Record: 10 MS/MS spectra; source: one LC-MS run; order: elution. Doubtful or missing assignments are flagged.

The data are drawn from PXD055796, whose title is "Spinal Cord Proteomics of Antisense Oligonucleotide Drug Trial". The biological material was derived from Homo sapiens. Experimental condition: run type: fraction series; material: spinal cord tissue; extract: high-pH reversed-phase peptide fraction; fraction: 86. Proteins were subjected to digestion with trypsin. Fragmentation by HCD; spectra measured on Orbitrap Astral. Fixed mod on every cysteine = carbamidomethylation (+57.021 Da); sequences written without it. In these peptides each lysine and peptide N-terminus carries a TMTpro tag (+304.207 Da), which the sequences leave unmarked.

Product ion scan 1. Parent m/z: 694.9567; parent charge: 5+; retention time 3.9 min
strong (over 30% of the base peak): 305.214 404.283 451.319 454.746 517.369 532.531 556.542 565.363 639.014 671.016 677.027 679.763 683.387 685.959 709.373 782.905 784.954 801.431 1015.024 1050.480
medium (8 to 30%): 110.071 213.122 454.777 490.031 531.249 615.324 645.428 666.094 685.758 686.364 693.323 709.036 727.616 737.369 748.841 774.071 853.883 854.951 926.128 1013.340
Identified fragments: 451.32: y1 | 565.36: y2 | 404.28: b1 | 517.37: b2 | 645.43: b3 | 615.32: b7^2 | 1015.02: b11^2 | 677.03: b11^3 | 709.37: b12^3 | 774.07: b14^3 | 926.13: b18^3 | 110.07: imm. H | 305.21: tag ion
Match: VIQWCTHHKDDPPPPEDDENK picked at isotope +1
Match confidence: 0.99
Other candidates: nothing close
Molecular formula: C134[13C]21H236N34[15N]6O47S; Intensity explained: 46%; Protein's organism: Homo sapiens; Measured neutral mass: 3469.747 Da (M+1 peak); Residues the ladder does not order: W4-H7, H8-D11, P15-D18

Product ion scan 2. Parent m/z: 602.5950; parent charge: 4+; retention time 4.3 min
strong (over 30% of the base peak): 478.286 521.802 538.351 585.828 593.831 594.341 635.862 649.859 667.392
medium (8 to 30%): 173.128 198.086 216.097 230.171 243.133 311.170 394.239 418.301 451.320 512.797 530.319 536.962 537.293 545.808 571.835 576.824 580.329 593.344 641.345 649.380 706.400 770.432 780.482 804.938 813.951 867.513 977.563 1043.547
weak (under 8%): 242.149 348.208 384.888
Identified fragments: 451.32: y1 | 538.35: y2 | 667.39: y3 | 780.48: y4 | 867.51: y5 | 394.24: b5^2 | 478.29: b7^2 | 521.80: b8^2 | 585.83: b9^2 | 649.86: b10^2 | 706.40: b11^2 | 770.43: b12^2 | 813.95: b13^2 | 649.38: y3-H2O | 977.56: y6-H2O | 512.80: b8-H2O^2 | 576.82: b9-H2O^2 | 641.35: b10-NH3^2 | 804.94: b13-H2O^2 | 198.09: int SQ-H2O | 216.10: int SQ | 242.15: int QL | 243.13: int LE | 311.17: int AAPA
Match: RPSAAPASQQLQSLESK picked at isotope +1
Match confidence: 0.99
Other candidates: nothing close
Molecular formula: C91[13C]14H178N26[15N]4O33; Intensity explained: 71%; Protein's organism: Homo sapiens; Measured neutral mass: 2406.351 Da (M+1 peak); Residues the ladder does not order: R1-A5, P6-A7

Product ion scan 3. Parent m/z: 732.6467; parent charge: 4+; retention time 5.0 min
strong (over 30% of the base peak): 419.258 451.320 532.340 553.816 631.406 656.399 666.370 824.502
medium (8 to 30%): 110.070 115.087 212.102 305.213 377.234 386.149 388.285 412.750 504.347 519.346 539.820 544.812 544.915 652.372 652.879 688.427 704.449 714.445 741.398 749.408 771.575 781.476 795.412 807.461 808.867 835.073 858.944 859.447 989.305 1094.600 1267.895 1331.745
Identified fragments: 451.32: y1 | 519.35: b2 | 656.40: b3 | 377.23: b4^2 | 824.50: b5 | 412.75: b5^2 | 553.82: b8^2 | 1331.75: b10 | 666.37: b10^2 | 859.45: b13^2 | 544.81: b8-H2O^2 | 212.10: int PN | 386.15: int QPC | 110.07: imm. H | 305.21: tag ion
Match: TLHPAPNAPQPCQ[+0.9840]VSSLSERK picked at isotope +1
Match confidence: 0.55
Other candidates: TLHPAPNAPQPCQVSSLSERK picked at isotope +2 0.25; TLHPAPNAPQ[+0.9840]PCQVSSLSERK picked at isotope +1 0.05; something unlisted 0.15
Deamidation and a 13C precursor both add about 1 Da.
Protein's organism: Homo sapiens; Measured neutral mass: 2926.558 Da (M+1 peak)

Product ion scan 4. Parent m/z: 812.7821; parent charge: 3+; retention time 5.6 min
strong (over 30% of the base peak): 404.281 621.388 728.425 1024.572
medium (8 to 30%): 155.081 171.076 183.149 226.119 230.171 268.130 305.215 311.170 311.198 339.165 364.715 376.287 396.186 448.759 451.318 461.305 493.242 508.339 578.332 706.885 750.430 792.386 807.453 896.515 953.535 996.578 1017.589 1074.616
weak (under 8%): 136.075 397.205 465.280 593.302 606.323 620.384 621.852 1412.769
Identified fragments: 451.32: y1 | 508.34: y2 | 621.39: y3 | 311.20: y3^2 | 750.43: y4 | 807.45: y5 | 1017.59: y7 | 1074.62: y8 | 621.85: y10^2 | 1412.77: y12 | 706.89: y12^2 | 404.28: b1 | 461.31: b2 | 728.43: b5 | 896.52: b7 | 953.54: b8 | 1024.57: b9 | 376.29: a1 | 996.58: a9 | 155.08: int GP | 171.08: int P[+15.9949]G | 226.12: int GPA | 268.13: int GPP[+15.9949] | 339.17: int P[+15.9949]GPA | 396.19: int P[+15.9949]GPAG | 397.21: int PLGE | 493.24: int PP[+15.9949]GPAG | 305.22: tag ion
Match: VGPP[+15.9949]GPAGAP[+15.9949]GPAGPLGEP[+15.9949]GK
Match confidence: 0.70
Other candidates: something unlisted 0.30
Measured neutral mass: 2435.324 Da

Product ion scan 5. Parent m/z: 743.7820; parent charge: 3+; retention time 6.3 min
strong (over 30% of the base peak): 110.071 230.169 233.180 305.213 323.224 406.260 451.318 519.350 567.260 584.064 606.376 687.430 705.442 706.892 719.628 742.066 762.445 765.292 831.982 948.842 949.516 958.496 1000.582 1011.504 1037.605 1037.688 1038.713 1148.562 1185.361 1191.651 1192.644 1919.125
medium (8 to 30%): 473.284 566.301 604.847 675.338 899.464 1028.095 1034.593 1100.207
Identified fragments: 451.32: y1 | 1037.69: y4 | 519.35: y4^2 | 762.45: y8^2 | 406.26: b1 | 606.38: b3 | 705.44: b4 | 949.52: b6 | 1191.65: b8 | 687.43: b4-H2O | 305.21: tag ion | 1192.64: b8 isotope
Match: TVTVEDLEPGKK picked at isotope +1
Match confidence: 0.99
Other candidates: nothing close
Molecular formula: C81[13C]21H173N17[15N]6O30; Intensity explained: 38%; Protein's organism: Homo sapiens; Measured neutral mass: 2228.324 Da (M+1 peak); Residues the ladder does not order: V2-T3, E5-D6, L7-E8, P9-K11

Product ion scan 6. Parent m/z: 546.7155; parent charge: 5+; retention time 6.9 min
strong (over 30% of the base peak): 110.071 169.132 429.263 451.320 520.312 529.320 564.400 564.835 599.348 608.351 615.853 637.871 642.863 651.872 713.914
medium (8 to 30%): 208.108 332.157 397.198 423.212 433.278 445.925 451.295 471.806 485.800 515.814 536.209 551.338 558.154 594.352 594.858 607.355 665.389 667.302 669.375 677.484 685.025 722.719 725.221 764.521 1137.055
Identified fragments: 451.32: y1 | 564.40: y2 | 677.48: y3 | 764.52: y4 | 451.30: y5^2 | 515.81: y6^2 | 615.85: y8^2 | 665.39: y9^2 | 713.91: y10^2 | 429.26: b5^2 | 485.80: b6^2 | 529.32: b7^2 | 564.84: b8^2 | 608.35: b9^2 | 651.87: b10^2 | 520.31: b7-H2O^2 | 599.35: b9-H2O^2 | 642.86: b10-H2O^2 | 110.07: imm. H
Match: RLPEGISASSPVAEEHSLIK picked at isotope +1
Match confidence: 0.99
Other candidates: nothing close
Molecular formula: C108[13C]14H204N28[15N]4O37; Intensity explained: 71%; Protein's organism: Homo sapiens; Measured neutral mass: 2728.541 Da (M+1 peak); Residues the ladder does not order: R1-G5, A13-E14

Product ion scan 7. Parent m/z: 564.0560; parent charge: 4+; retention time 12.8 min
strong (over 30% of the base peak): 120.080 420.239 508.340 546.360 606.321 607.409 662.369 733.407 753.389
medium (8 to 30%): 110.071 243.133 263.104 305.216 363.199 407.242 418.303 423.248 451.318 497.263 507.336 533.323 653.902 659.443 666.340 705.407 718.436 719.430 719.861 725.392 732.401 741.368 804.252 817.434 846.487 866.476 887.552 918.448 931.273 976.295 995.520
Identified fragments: 451.32: y1 | 508.34: y2 | 607.41: y3 | 420.24: b1 | 533.32: b2 | 662.37: b3 | 733.41: b4 | 846.49: b5 | 741.37: b10-NH3^2 | 705.41: a4 | 243.13: int LE | 120.08: imm. F
Match: DLEALM[+15.9949]FDRSFVGK picked at isotope +1
Match confidence: 0.90
Other candidates: nothing close
Molecular formula: C89[13C]14H164N20[15N]4O29S; Intensity explained: 49%; Protein's organism: Homo sapiens; Measured neutral mass: 2252.195 Da (M+1 peak); Residues the ladder does not order: M6-F11

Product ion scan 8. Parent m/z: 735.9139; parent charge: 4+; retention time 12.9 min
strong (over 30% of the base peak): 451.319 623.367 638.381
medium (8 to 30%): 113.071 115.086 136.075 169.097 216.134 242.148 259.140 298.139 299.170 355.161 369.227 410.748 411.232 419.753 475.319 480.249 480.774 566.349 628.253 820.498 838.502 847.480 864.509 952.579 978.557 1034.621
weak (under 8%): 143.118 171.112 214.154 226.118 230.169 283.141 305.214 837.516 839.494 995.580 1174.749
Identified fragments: 451.32: y1 | 566.35: y2 | 623.37: y3 | 864.51: y5 | 1034.62: y7 | 475.32: b2 | 638.38: b3 | 838.50: b5 | 847.48: y5-NH3 | 143.12: int GL-CO | 169.10: int PA | 171.11: int GL | 214.15: int LQ-CO | 226.12: int GPA | 242.15: int LQ | 283.14: int GGPA | 298.14: int PAE | 299.17: int GLQ | 355.16: int GPAE | 136.08: imm. Y | 305.21: tag ion
Match: GIYVTRVSEGGPAEIAGLQIGDK picked at isotope +2
Match confidence: 0.85
Other candidates: something unlisted 0.15
Molecular formula: C118[13C]14H218N30[15N]4O40; Intensity explained: 66%; Protein's organism: Homo sapiens; Measured neutral mass: 2939.626 Da (M+2 peak); Residues the ladder does not order: G1-I2, V4-T5, R6-A16, G17-L18, Q19-I20

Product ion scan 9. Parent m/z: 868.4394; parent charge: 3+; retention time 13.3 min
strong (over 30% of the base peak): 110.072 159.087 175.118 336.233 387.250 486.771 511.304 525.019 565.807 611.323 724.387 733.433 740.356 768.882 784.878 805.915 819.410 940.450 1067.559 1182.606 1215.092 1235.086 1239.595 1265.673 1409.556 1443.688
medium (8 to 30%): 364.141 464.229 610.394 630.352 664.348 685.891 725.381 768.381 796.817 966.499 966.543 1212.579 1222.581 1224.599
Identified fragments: 175.12: y1 | 464.23: y4 | 724.39: y6 | 966.50: y8 | 1067.56: y9 | 1182.61: y10 | 336.23: b3^2 | 486.77: b6^2 | 565.81: b8^2 | 768.88: b11^2 | 819.41: b12^2 | 1215.09: b19^2
Match: LRPDAN[+0.9840]SAYQDTLEFLMASR
Match confidence: 0.85
Other candidates: something unlisted 0.15
Molecular formula: C107[13C]7H180N28[15N]2O37S; Intensity explained: 37%; Protein's organism: Homo sapiens; Measured neutral mass: 2602.296 Da; Residues the ladder does not order: L1-P3, D4-N6, S7-A8, Y9-Q10, L13-E14, F15-L16, M17-S19

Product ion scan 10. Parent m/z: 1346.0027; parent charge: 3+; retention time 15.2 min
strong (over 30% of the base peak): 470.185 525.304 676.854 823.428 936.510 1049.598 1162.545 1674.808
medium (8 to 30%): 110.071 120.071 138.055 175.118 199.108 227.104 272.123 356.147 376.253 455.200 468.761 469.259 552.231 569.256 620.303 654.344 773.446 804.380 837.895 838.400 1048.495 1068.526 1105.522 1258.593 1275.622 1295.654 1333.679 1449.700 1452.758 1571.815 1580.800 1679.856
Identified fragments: 175.12: y1 | 804.38: y7 | 1048.50: y9 | 1105.52: y10 | 1162.55: y11 | 1275.62: y12 | 1449.70: y14 | 1674.81: y17 | 837.90: y17^2 | 376.25: b1 | 823.43: b6 | 936.51: b7 | 1049.60: b8 | 1295.65: b10 | 1580.80: b13 | 1679.86: b14 | 1258.59: y12-NH3 | 199.11: int PE-CO | 227.10: int PE | 272.12: int DGV | 356.15: int PEE | 470.19: int PEEN | 569.26: int PEENV | 838.40: y17^2 isotope
Match: ASATGMIIMDGVEVPEENVLPGASSLGGPFGCLNNAR picked at isotope +1
Match confidence: 0.90
Other candidates: nothing close
Molecular formula: C166[13C]7H281N45[15N]2O57S3; Intensity explained: 68%; Protein's organism: Homo sapiens; Measured neutral mass: 4034.986 Da (M+1 peak); Residues the ladder does not order: S2-M6, M9-D10, G11-E13, P15-L20, P21-A23, P29-F30, G31-A36